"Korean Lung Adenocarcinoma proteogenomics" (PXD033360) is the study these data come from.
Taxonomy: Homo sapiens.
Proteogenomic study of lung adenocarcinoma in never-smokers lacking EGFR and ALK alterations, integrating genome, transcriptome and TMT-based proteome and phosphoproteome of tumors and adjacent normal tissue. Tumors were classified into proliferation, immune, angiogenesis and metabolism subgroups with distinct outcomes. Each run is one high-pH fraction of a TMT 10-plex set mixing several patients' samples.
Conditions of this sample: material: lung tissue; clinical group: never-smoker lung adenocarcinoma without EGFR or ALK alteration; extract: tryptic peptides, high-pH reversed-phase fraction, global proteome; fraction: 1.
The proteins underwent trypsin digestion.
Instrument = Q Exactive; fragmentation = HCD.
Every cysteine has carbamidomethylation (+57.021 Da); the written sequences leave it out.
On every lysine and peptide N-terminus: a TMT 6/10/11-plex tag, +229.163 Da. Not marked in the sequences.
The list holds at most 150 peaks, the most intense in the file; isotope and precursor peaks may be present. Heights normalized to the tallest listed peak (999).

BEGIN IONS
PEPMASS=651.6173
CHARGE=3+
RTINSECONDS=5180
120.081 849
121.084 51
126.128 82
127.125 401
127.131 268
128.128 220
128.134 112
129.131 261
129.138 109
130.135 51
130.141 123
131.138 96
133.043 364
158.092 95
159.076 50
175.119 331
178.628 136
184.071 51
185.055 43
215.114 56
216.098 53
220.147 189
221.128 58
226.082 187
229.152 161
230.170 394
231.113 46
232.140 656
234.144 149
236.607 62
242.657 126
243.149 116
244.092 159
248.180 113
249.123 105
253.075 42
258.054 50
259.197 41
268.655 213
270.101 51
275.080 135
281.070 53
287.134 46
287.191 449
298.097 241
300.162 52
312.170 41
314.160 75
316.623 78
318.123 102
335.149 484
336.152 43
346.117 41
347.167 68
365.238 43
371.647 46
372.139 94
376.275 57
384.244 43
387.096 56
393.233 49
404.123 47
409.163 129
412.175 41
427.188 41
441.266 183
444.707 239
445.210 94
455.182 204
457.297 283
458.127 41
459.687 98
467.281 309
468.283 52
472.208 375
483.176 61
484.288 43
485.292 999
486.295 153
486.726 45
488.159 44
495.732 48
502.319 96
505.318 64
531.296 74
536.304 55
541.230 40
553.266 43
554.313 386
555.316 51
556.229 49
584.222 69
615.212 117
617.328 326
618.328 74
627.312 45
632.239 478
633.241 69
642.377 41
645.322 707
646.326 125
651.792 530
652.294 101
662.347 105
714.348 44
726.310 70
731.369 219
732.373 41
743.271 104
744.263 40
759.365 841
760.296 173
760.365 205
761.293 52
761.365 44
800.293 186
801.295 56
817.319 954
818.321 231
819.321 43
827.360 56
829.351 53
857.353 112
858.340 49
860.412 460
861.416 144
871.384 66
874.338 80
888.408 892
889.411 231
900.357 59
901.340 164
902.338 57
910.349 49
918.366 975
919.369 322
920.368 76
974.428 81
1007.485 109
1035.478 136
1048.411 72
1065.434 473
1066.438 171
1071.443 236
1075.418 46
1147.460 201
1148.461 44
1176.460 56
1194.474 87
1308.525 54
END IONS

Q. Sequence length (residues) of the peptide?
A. Its length is 14 residues.

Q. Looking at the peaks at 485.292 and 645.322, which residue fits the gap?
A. Spacing 160.030 -> cysteine (C) with carbamidomethylation, residue mass 160.031.

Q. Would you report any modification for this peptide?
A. None.

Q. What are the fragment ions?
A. [(175.12, "y1 +R"), (335.15, "y2 +C"), (472.21, "y3 +H"), (236.61, "y3(2+)"), (632.24, "y4 +C"), (316.62, "y4(2+)"), (760.30, "y5 +Q"), (817.32, "y6 +G"), (409.16, "y6(2+)"), (918.37, "y7 +T"), (459.69, "y7(2+)"), (1065.43, "y8 +F"), (1194.47, "y9 +E"), (1308.53, "y10 +N"), (287.19, "b1 +G"), (384.24, "b2 +P"), (485.29, "b3 +T"), (645.32, "b4 +C"), (759.37, "b5 +N"), (888.41, "b6 +E"), (1035.48, "b7 +F"), (158.09, "y1-NH3"), (318.12, "y2-NH3"), (455.18, "y3-NH3"), (615.21, "y4-NH3"), (743.27, "y5-NH3"), (372.14, "y5-NH3(2+)"), (800.29, "y6-NH3"), (900.36, "y7-H2O"), (901.34, "y7-NH3"), (1048.41, "y8-NH3"), (1176.46, "y9-H2O"), (467.28, "b3-H2O"), (627.31, "b4-H2O"), (871.38, "b6-NH3"), (259.20, "a1"), (457.30, "a3"), (617.33, "a4"), (731.37, "a5"), (860.41, "a6"), (1007.49, "a7"), (159.08, "int TG"), (216.10, "int NE-CO"), (221.13, "int FT-CO"), (226.08, "int NE-H2O"), (231.11, "int FT-H2O"), (244.09, "int NE"), (249.12, "int FT"), (270.10, "int CH-CO"), (275.08, "int CN"), (287.13, "int TGQ"), (298.10, "int CH"), (346.12, "int GQC"), (404.12, "int CNE"), (458.13, "int CHC"), (483.18, "int GQCH"), (120.08, "imm(F)"), (133.04, "imm(C(cam))"), (230.17, "cleaved tag"), (126.13, "reporter ion"), (127.13, "reporter ion"), (127.13, "reporter ion"), (128.13, "reporter ion"), (128.13, "reporter ion"), (129.13, "reporter ion"), (129.14, "reporter ion"), (130.14, "reporter ion"), (130.14, "reporter ion"), (131.14, "reporter ion"), (121.08, "imm(F)+i"), (336.15, "y2+i"), (468.28, "b3-H2O+i"), (486.30, "b3+i"), (618.33, "a4+i"), (633.24, "y4+i"), (646.33, "b4+i"), (732.37, "a5+i"), (760.37, "b5+i"), (761.29, "y5+i"), (761.37, "b5+2i"), (801.30, "y6-NH3+i"), (818.32, "y6+i"), (819.32, "y6+2i"), (861.42, "a6+i"), (889.41, "b6+i"), (902.34, "y7-NH3+i"), (919.37, "y7+i"), (920.37, "y7+2i"), (1066.44, "y8+i")]

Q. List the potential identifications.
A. GPTCNEFTGQCHCR
Confidence: 99%
Lower-ranked matches: none found
Likely also present: YCGSCVDGR/2 at m/z 651.79, with y2 232.14, y3 347.17, b2 553.27, b5 857.35, y8 910.35, b7 1071.44